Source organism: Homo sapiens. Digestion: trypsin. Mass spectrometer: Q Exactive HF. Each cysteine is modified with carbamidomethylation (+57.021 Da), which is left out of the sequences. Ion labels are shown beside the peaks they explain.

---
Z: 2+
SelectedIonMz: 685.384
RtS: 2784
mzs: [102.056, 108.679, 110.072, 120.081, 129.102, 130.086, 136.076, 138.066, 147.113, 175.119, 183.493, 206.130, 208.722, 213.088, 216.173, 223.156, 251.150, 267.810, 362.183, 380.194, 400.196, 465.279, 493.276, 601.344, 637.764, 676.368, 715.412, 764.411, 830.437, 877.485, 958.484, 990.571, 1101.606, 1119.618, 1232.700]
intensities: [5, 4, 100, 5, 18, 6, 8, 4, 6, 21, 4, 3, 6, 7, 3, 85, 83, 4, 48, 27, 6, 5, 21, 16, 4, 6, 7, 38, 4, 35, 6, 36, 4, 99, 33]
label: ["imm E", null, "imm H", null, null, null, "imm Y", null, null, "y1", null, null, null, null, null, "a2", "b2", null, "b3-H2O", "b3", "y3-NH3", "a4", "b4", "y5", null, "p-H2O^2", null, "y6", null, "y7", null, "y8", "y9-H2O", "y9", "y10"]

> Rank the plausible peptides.
#1 HLEIIYAINQR, 0.99

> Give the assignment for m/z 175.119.
What appears at m/z 175.119 is y1, namely the last residue (R), charge 1+.